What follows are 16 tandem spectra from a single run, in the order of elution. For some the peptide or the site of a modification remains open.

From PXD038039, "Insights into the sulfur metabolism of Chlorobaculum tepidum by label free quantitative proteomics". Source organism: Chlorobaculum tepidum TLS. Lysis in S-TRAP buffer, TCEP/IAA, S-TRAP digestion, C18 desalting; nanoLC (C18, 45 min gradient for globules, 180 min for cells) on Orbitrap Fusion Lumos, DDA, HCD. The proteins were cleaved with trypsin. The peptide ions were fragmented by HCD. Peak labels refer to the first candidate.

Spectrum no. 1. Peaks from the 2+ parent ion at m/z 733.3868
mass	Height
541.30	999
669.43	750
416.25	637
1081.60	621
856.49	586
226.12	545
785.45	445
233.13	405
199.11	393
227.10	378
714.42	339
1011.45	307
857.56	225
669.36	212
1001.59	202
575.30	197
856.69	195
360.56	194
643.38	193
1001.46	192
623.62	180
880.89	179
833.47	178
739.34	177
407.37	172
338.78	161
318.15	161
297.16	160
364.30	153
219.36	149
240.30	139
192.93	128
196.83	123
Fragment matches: 416.25: y4 | 643.38: y6 +VQ | 714.42: y7 +A | 785.45: y8 +A | 856.49: y9 +A | 1081.60: y11 +PQ | 541.30: y11 2+ | 297.16: int PQA
Peptide call: ASPEPQAAAVQPATK (confidence 90%)
Monoisotopic mass: 1464.7573 Da; Order not shown by the fragments: A1-E4, P5-Q6, V10-Q11, P12-K15

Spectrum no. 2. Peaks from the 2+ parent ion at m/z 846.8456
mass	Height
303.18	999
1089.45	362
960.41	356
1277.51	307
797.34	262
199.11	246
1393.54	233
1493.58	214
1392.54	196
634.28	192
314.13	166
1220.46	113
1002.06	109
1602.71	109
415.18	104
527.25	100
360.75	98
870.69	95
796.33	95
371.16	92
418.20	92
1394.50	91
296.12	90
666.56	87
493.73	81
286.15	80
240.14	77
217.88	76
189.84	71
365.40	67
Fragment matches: 303.18: y2 +QR | 418.20: y3 +D | 634.28: y5 +SE | 797.34: y6 +Y | 960.41: y7 +Y | 1089.45: y8 +E | 1277.51: y10 +GM | 1392.54: y11 +D | 1493.58: y12 +T | 199.11: b2 +TP | 415.18: b4 +TD | 286.15: y2-NH3 | 296.12: int PTD-H2O | 314.13: int PTD | 371.16: int PTDG | 1393.54: y11 iso1
Peptide call: TPTDGMEYYSEDQR via the M+1 peak (confidence 99%)
Monoisotopic mass: 1690.6781 Da; Order not shown by the fragments: T1-P2, G5-M6, S10-E11, Q13-R14

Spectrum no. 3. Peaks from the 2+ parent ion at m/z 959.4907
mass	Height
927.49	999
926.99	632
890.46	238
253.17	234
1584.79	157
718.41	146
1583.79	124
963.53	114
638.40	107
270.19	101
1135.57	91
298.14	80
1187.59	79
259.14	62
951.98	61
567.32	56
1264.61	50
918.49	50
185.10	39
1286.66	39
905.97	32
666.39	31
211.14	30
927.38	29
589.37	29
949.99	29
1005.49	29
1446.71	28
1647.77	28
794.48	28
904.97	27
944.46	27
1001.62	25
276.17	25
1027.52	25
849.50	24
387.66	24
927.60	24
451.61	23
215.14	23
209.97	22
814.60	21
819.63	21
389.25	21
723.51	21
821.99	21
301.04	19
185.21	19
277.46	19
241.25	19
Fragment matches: 276.17: y2 +TR | 389.25: y3 +L | 589.37: y5 +VT | 718.41: y6 +E | 890.46: y8 +GD | 1005.49: y9 +D | 270.19: b2 +LR | 567.32: b5 +PAE | 666.39: b6 +V | 1027.52: b9 +M[+15.9949]VD | 259.14: y2-NH3 | 1187.59: y11-CH4SO | 1286.66: y12-CH4SO | 1583.79: y15-CH4SO | 253.17: b2-NH3 | 963.53: b9-CH4SO | 1135.57: b11-CH4SO | 1264.61: b12-CH4SO | 638.40: a6 | 926.99: p-CH4SO 2+ | 949.99: p-H2O 2+ | 298.14: int PAE | 927.49: p-CH4SO 2+ iso1 | 1584.79: y15-CH4SO iso1
Peptide call: LRPAEVM[+15.9949]VDGDEVTLTR via the M+1 peak (confidence 99%)
Monoisotopic mass: 1915.9673 Da; Order not shown by the fragments: L1-R2, P3-E5, M7-V8, G10-D11, V13-T14, T16-R17

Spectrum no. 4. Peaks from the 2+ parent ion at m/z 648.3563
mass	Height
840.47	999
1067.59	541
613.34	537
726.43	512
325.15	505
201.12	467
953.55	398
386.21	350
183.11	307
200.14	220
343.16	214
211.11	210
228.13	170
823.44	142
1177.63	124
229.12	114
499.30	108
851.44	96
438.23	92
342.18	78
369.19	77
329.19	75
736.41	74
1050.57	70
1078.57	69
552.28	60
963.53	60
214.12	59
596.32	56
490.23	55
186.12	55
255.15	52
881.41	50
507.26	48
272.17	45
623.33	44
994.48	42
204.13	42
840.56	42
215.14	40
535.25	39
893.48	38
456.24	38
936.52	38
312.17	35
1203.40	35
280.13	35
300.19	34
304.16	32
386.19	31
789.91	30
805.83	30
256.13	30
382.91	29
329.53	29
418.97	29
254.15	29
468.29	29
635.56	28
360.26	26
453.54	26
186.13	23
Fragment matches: 272.17: y2 +PR | 329.19: y3 +G | 386.21: y4 +G | 499.30: y5 +I | 613.34: y6 +N | 726.43: y7 +I | 840.47: y8 +N | 953.55: y9 +L | 1067.59: y10 +N | 229.12: b2 +EV | 343.16: b3 +N | 456.24: b4 +L | 255.15: y2-NH3 | 312.17: y3-NH3 | 369.19: y4-NH3 | 596.32: y6-NH3 | 823.44: y8-NH3 | 936.52: y9-NH3 | 1050.57: y10-NH3 | 211.11: b2-H2O | 325.15: b3-H2O | 438.23: b4-H2O | 552.28: b5-H2O | 893.48: b8-NH3 | 201.12: a2 | 186.12: int VN-CO | 200.14: int NL-CO | 214.12: int VN | 228.13: int NL | 342.18: int NLN
Peptide call: EVNLNINIGGPR (confidence 99%)
Monoisotopic mass: 1294.6993 Da; Order not shown by the fragments: E1-V2, P11-R12

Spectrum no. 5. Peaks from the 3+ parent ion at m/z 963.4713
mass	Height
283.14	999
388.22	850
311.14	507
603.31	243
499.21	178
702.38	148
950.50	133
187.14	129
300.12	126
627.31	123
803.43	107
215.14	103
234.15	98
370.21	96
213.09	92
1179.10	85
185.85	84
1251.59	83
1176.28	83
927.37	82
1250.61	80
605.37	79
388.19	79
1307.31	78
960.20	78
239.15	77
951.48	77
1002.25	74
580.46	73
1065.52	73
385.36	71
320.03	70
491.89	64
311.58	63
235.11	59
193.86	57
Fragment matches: 234.15: y2 +SK | 388.22: y4 +PG | 603.31: y7 +SGA | 702.38: y8 +V | 803.43: y9 +T | 950.50: y10 +F | 1065.52: y11 +D | 1250.61: y13 +NA | 311.14: b2 +YF | 370.21: y4-H2O | 283.14: a2 | 187.14: int TI-CO | 213.09: int PD | 215.14: int TI | 300.12: int PDS | 499.21: int PDSAQ | 627.31: int PDSAQK
Peptide call: YFLPDSAQKPMSGTINADFTVSGAPGSK via the M+2 peak (confidence 85%)
Monoisotopic mass: 2885.3906 Da; Order not shown by the fragments: Y1-F2, L3-I15, N16-A17, S22-A24, P25-G26, S27-K28

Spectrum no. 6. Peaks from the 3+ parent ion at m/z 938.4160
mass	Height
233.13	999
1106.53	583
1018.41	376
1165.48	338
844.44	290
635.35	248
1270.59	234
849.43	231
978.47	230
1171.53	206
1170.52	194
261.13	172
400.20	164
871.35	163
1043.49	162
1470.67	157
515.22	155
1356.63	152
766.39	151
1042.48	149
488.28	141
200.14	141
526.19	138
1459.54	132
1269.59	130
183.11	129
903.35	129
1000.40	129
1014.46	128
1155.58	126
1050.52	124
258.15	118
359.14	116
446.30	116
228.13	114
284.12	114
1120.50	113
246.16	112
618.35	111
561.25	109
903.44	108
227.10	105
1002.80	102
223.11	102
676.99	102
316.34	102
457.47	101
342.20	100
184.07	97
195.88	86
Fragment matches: 246.16: y2 +AR | 488.28: y4 +EI | 635.35: y5 +F | 766.39: y6 +M | 1042.48: y8 +EM[+15.9949] | 1170.52: y10 +GA | 400.20: b3 +YVH | 515.22: b4 +D | 1018.41: b9 | 1165.48: b10 +F | 849.43: y7-CH4SO | 978.47: y8-CH4SO | 1106.53: y10-CH4SO | 1269.59: y11-CH4SO | 1356.63: y12-CH4SO | 1470.67: y13-CH4SO | 871.35: b8-H2O | 1000.40: b9-H2O | 1043.49: y8 iso1 | 1171.53: y10 iso1 | 1270.59: y11-CH4SO iso1
Peptide call: YVHDTGDTEFLNSYGAEM[+15.9949]MFEIAR via the M+1 peak (confidence 85%)
Monoisotopic mass: 2811.2156 Da; Order not shown by the fragments: Y1-H3, T5-E9, L11-Y14, G15-A16, E17-M18, E21-I22, A23-R24

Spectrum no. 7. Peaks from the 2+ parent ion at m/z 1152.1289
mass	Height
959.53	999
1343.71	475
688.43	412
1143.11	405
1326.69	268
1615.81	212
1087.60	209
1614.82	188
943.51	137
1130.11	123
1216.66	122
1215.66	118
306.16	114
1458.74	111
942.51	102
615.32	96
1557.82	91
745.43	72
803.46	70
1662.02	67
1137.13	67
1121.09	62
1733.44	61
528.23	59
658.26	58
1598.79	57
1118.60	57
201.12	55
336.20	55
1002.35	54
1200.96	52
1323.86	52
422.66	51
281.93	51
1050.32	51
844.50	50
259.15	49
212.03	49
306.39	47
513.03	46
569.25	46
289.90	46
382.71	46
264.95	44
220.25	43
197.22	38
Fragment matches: 688.43: y6 | 803.46: y7 +D | 1118.60: y10 +SVE | 1215.66: y11 +P | 1343.71: y12 +Q | 1458.74: y13 +D | 1557.82: y14 +V | 745.43: b6 | 844.50: b7 +V | 959.53: b8 +D | 1087.60: b9 +Q | 1614.82: b14 | 1326.69: y12-NH3 | 615.32: b5-NH3 | 942.51: b8-NH3 | 1143.11: p-NH3 2+ | 201.12: int TV | 528.23: int PSVED | 943.51: b8-NH3 iso1 | 1216.66: y11 iso1 | 1615.81: b14 iso1
Peptide call: RFQTVIVDQPSVEDTVSILR via the M+1 peak (confidence 90%)
Monoisotopic mass: 2301.2329 Da; Order not shown by the fragments: R1-I6, S11-E13, T15-R20

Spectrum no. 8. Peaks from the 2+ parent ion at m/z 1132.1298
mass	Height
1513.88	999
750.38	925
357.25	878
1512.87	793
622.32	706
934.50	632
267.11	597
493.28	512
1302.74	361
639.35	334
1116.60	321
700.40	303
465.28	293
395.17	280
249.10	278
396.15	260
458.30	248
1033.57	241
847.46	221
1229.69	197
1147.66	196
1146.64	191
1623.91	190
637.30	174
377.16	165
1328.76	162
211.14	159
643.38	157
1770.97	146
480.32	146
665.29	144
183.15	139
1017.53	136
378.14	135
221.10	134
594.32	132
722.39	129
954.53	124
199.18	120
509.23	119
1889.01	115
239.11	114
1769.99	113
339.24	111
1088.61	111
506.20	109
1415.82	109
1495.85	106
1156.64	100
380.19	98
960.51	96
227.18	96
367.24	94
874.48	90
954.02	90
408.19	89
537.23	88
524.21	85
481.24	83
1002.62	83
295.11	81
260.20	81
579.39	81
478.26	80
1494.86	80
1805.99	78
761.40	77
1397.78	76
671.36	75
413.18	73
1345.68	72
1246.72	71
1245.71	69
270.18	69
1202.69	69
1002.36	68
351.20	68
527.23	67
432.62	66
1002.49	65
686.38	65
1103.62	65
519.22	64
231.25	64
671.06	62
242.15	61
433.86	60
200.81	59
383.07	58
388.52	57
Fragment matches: 260.20: y2 +LK | 357.25: y3 +P | 458.30: y4 +T | 643.38: y6 +GQ | 700.40: y7 +G | 847.46: y8 +F | 934.50: y9 +S | 1033.57: y10 +V | 1146.64: y11 +I | 1302.74: y13 +GV | 1512.87: y15 +PL | 1769.99: y17 +EQ | 954.02: y18 2+ +H | 227.18: b2 +II | 493.28: b4 +EH | 622.32: b5 +E | 750.38: b6 +Q | 960.51: b8 +PL | 1017.53: b9 +G | 1116.60: b10 +V | 1229.69: b11 +I | 1328.76: b12 +V | 339.24: y3-H2O | 1494.86: y15-H2O | 1495.85: y15-NH3 | 1623.91: y16-NH3 | 1397.78: b13-H2O | 199.18: a2 | 465.28: a4 | 594.32: a5 | 1088.61: a10 | 183.15: int PL-CO | 211.14: int PL | 239.11: int EH-CO | 249.10: int EH-H2O | 267.11: int EH | 270.18: int LGV | 367.24: int PLGV | 377.16: int HEQ-H2O | 378.14: int EHE-H2O | 380.19: int IEH | 395.17: int HEQ | 396.15: int EHE | 480.32: int PLGVI | 509.23: int IEHE | 524.21: int EHEQ | 579.39: int PLGVIV | 954.53: y18 2+ iso1 | 1147.66: y11 iso1 | 1513.88: y15 iso1 | 1770.97: y17 iso1
Peptide call: IIEHEQPLGVIVSFGGQTPLK via the M+1 peak (confidence 99%)
Monoisotopic mass: 2261.2420 Da; Order not shown by the fragments: P7-L8, G16-Q17, L20-K21

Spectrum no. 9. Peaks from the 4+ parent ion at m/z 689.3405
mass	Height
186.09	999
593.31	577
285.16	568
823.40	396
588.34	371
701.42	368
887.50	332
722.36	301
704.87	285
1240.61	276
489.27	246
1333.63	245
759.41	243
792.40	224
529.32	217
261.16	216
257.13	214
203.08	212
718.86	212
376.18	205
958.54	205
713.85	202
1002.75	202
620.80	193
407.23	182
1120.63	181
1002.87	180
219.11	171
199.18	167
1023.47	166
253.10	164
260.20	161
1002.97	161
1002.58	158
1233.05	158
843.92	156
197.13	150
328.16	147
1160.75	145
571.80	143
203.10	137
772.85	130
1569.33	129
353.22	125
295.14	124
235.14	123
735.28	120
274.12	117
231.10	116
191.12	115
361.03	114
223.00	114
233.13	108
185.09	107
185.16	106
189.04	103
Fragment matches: 260.20: y2 +LK | 407.23: y3 +M[+15.9949] | 593.31: y4 +W | 722.36: y5 +E | 823.40: y6 +T | 1023.47: y8 +AE | 186.09: b2 +AN | 285.16: b3 +V | 1240.61: b11 | 620.80: b11 2+ | 718.86: b13 2+ +PV | 792.40: b14 2+ +F | 529.32: y4-CH4SO | 759.41: y6-CH4SO | 1002.97: y16-H2O 2+
Peptide call: ANVIAFDKEDHPVFFAETEWM[+15.9949]LK via the M+1 peak (confidence 95%)
Monoisotopic mass: 2752.3207 Da; Order not shown by the fragments: A1-N2, I4-H11, P12-V13, A16-E17, L22-K23

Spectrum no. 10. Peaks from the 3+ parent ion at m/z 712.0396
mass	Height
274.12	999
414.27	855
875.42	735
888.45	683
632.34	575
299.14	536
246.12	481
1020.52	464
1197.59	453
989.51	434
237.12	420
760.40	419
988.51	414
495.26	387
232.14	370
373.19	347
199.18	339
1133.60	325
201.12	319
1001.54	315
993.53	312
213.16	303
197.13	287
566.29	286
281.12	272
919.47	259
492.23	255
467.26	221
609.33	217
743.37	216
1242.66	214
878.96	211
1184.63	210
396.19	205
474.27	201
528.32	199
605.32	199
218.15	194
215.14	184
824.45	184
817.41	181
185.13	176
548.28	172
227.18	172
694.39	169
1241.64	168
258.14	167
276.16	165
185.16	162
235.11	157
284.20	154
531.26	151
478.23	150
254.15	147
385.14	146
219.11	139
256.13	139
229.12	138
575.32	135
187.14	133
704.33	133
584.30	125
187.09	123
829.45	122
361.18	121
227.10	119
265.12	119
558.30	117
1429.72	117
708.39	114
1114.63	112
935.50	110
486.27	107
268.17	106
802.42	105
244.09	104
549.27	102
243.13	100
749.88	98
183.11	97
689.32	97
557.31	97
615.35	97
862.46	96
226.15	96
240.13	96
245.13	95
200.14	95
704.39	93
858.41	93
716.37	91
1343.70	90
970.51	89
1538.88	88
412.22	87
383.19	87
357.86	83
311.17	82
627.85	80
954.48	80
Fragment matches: 232.14: y2 +GR | 361.18: y3 +E | 474.27: y4 +I | 575.32: y5 +T | 632.34: y6 +G | 760.40: y7 +Q | 875.42: y8 +D | 988.51: y9 +I | 1184.63: y11 +PV | 1241.64: y12 +G | 1429.72: y14 +ST | 274.12: b2 +SW | 373.19: b3 +V | 486.27: b4 +L | 557.31: b5 +A | 743.37: y7-NH3 | 858.41: y8-NH3 | 970.51: y9-H2O | 584.30: y11-NH3 2+ | 246.12: a2 | 254.15: int GPV | 256.13: int TGP | 284.20: int VLA | 989.51: y9 iso1
Peptide call: SWVLAFSTGPVIDQGTIEGR via the M+1 peak (confidence 99%)
Monoisotopic mass: 2132.0902 Da; Order not shown by the fragments: S1-W2, S7-T8, P10-V11, G19-R20

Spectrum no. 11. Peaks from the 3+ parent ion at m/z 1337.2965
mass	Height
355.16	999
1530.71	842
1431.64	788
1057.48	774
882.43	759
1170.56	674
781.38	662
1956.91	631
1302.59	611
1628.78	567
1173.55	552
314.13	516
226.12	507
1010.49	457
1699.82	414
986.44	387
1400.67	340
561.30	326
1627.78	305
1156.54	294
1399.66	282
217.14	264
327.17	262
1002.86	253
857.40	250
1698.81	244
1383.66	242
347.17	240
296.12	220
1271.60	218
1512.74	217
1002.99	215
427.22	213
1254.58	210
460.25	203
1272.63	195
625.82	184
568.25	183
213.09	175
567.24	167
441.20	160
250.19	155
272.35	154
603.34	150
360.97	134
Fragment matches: 347.17: y3 +GDR | 460.25: y4 +L | 561.30: y5 +T | 781.38: y7 +GY | 882.43: y8 +T | 1010.49: y9 +Q | 1173.55: y10 +Y | 1302.59: y11 +E | 1431.64: y12 +E | 1530.71: y13 +V | 1956.91: y17 | 857.40: b7 | 986.44: b8 +E | 1057.48: b9 +A | 1170.56: b10 +I | 1271.60: b11 +T | 1399.66: b12 +Q | 1512.74: b13 +I | 1627.78: b14 +D | 1698.81: b15 +A | 1254.58: b11-NH3 | 217.14: a2 | 213.09: int PD | 226.12: int APG | 296.12: int PDT-H2O | 314.13: int PDT | 355.16: int PGAE | 427.22: int PDTI | 567.24: int PGAEPD | 568.25: int PGAEPD iso1 | 1400.67: b12 iso1 | 1628.78: b14 iso1 | 1699.82: b15 iso1
Peptide call: MLDVNFHEAITQIDAPGAEPDTIVEEYQTGYTLGDR via the M+1 peak (confidence 99%)
Monoisotopic mass: 4007.8735 Da; Order not shown by the fragments: M1-H7, P16-E19, P20-I23, G30-Y31, G34-R36

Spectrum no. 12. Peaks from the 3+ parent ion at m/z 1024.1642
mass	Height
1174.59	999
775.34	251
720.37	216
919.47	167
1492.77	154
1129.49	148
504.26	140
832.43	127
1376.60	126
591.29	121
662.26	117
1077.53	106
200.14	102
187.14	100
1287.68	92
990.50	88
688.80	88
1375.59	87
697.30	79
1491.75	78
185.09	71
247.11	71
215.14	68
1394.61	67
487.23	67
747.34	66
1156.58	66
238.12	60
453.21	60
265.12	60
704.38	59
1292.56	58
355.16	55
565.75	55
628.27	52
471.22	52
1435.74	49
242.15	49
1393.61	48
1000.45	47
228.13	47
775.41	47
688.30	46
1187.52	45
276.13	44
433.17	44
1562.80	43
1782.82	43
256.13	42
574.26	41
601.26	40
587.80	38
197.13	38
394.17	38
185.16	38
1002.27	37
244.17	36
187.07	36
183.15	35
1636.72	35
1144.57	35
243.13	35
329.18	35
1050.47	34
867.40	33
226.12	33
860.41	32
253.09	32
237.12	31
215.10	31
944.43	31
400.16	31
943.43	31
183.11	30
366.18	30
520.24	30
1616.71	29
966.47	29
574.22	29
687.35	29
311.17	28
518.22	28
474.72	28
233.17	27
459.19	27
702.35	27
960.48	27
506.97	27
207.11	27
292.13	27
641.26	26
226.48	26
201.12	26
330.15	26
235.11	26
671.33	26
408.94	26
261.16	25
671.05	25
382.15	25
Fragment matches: 504.26: y4 | 591.29: y5 +S | 704.38: y6 +I | 775.41: y7 +A | 832.43: y8 +G | 919.47: y9 +S | 990.50: y10 +A | 1077.53: y11 +S | 1174.59: y12 +P | 587.80: y12 2+ | 1287.68: y13 +I | 1491.75: y15 +GF | 1562.80: y16 +A | 662.26: b5 | 775.34: b6 +L | 943.43: b8 +PA | 1000.45: b9 +G | 1129.49: b10 +E | 1292.56: b11 +Y | 1393.61: b12 +T | 697.30: b12 2+ | 487.23: y4-NH3 | 574.26: y5-NH3 | 687.35: y6-NH3 | 1156.58: y12-H2O | 1375.59: b12-H2O | 688.30: b12-H2O 2+ | 235.11: a2 | 747.34: a6 | 183.11: int IS-H2O | 185.09: int PS | 187.07: int GE | 187.14: int TI-CO | 197.13: int TI-H2O | 201.12: int IS | 215.14: int TI | 226.12: int PAG | 233.17: int FI-CO | 237.12: int YT-CO | 238.12: int PSA-H2O | 242.15: int IAG | 247.11: int YT-H2O | 253.09: int HD | 256.13: int PSA | 261.16: int FI | 265.12: int YT | 276.13: int AGF | 329.18: int SGAI | 330.15: int PMT | 355.16: int PAGE | 366.18: int HDL | 400.16: int DFH | 471.22: int PSASGA | 518.22: int PAGEY | 688.80: b12-H2O 2+ iso1 | 944.43: b8 iso1 | 1376.60: b12-H2O iso1 | 1394.61: b12 iso1 | 1492.77: y15 iso1
Peptide call: FDFHDLPAGEYTIAGFIPSASGAISPMTR via the M+2 peak (confidence 98%)
Monoisotopic mass: 3067.4750 Da; Order not shown by the fragments: F1-D5, P7-A8, G15-F16, P26-R29

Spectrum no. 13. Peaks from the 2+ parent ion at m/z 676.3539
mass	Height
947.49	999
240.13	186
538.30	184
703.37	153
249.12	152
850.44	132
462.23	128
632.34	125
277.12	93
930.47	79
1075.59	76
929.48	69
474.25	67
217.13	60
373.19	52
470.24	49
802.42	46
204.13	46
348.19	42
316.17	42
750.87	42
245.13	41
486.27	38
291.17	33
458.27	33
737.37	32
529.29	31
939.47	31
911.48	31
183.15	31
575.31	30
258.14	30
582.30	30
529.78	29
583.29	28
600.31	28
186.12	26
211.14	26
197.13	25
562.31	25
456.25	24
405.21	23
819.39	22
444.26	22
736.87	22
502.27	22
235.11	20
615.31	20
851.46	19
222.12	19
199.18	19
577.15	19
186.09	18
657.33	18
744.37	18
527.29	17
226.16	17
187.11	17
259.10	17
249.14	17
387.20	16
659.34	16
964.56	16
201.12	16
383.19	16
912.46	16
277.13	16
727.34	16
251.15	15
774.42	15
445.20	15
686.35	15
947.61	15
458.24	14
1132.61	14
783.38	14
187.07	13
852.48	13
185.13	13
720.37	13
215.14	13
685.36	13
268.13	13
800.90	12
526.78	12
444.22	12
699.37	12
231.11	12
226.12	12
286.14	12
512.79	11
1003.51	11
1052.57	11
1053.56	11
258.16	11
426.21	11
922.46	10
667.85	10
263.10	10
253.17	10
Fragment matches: 204.13: y2 +GK | 291.17: y3 +S | 348.19: y4 +G | 462.23: y5 +N | 575.31: y6 +I | 632.34: y7 +G | 703.37: y8 +A | 850.44: y9 +F | 947.49: y10 +P | 474.25: y10 2+ | 1075.59: y11 +K | 538.30: y11 2+ | 277.12: b2 +FE | 405.21: b3 +K | 502.27: b4 +P | 720.37: b6 +FA | 186.12: y2-H2O | 187.11: y2-NH3 | 444.22: y5-H2O | 445.20: y5-NH3 | 615.31: y7-NH3 | 685.36: y8-H2O | 686.35: y8-NH3 | 929.48: y10-H2O | 930.47: y10-NH3 | 529.29: y11-H2O 2+ | 529.78: y11-NH3 2+ | 387.20: b3-H2O | 249.12: a2 | 667.85: p-NH3 2+ | 217.13: int PF-CO | 226.16: int KP | 240.13: int EK-H2O | 245.13: int PF | 258.14: int EK | 259.10: int NGS | 316.17: int PFA | 373.19: int PFAG | 444.26: int KPFA | 486.27: int PFAGI | 600.31: int PFAGIN
Peptide call: FEKPFAGINGSGK (confidence 99%)
Monoisotopic mass: 1350.6932 Da; Order not shown by the fragments: F1-E2, G12-K13

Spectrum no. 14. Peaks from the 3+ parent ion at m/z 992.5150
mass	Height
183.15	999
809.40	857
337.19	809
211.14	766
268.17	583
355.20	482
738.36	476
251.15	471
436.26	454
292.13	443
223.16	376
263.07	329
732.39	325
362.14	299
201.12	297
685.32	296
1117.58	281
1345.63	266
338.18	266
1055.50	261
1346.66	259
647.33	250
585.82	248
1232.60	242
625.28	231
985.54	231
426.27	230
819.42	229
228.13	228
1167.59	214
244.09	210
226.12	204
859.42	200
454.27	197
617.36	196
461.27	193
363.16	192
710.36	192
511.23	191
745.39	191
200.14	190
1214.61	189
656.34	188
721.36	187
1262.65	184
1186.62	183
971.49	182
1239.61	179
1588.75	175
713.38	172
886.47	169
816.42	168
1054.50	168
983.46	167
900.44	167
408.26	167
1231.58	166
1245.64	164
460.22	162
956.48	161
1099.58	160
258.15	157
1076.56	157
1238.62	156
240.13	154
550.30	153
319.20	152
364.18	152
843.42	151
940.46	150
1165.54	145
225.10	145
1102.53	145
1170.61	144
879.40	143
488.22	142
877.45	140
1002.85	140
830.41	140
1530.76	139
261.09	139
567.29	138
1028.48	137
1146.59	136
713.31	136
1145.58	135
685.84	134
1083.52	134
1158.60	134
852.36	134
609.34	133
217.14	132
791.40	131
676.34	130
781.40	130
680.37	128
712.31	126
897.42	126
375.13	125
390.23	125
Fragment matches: 319.20: y3 +TAK | 390.23: y4 +A | 461.27: y5 +A | 617.36: y7 +GV | 732.39: y8 +N[+0.9840] | 819.42: y9 +S | 1117.58: y12 +GLQ | 1232.60: y13 +D | 292.13: b3 +SFG | 676.34: b6 +DRI | 886.47: b8 +PL | 985.54: b9 +V | 1099.58: b10 +N | 550.30: b10 2+ | 1170.61: b11 +A | 585.82: b11 2+ | 1530.76: b15 | 200.14: y2-H2O | 201.12: y2-NH3 | 1214.61: y13-H2O | 685.84: b13-H2O 2+ | 721.36: b14-H2O 2+
Peptide call: SFGDRIPLVNAMSAAVIDGLQSN[+0.9840]GVAATAK via the M+1 peak (confidence 90%)
Monoisotopic mass: 2973.5230 Da; Order not shown by the fragments: S1-G3, D4-I6, P7-L8, M12-A15, V16-I17, G19-Q21, G24-V25, T28-K30

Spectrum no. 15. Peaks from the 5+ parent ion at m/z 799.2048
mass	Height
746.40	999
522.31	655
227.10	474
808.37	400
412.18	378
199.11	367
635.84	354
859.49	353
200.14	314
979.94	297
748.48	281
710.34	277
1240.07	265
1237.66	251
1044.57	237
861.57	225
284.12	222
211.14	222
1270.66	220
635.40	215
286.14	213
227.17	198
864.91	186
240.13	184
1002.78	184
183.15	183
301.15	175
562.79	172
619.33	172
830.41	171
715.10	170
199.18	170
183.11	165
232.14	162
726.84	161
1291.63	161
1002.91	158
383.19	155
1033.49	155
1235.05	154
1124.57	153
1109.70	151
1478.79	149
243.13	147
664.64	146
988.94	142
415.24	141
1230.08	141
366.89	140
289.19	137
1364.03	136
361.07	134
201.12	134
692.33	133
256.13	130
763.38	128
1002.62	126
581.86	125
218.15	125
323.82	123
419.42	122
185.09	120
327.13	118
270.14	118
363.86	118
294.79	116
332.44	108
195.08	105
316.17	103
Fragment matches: 522.31: y4 | 635.40: y5 +L | 748.48: y6 +I | 861.57: y7 +L | 726.84: b14 2+ | 808.37: b15 2+ +Y | 864.91: b16 2+ +I | 988.94: b18 2+ +M[+15.9949]T | 327.13: b4-NH3 | 979.94: b18-H2O 2+
Peptide call: AASNPGHTGREPYNYIM[+15.9949]TYLSNIYDDGLLILPIHR via the M+1 peak (confidence 50%); or AASNPGHTGREPYNYIM[+15.9949]TYLSN[+0.9840]IYDDGLLILPIHR (confidence 10%)
The 1 Da shift has two readings: isotope or deamidation.

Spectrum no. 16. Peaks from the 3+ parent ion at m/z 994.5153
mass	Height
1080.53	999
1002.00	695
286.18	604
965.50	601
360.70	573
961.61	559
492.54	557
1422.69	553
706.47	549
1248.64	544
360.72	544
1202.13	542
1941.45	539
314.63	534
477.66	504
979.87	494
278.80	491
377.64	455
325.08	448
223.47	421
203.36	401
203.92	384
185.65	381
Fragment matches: 965.50: y8 | 1080.53: y9 +D | 1422.69: y12 +DNI | 286.18: b3 +TAI
Peptide call: TAIYPTPTIGM[+15.9949]IGLLDNIDNLVESTFR via the M+1 peak (confidence 60%)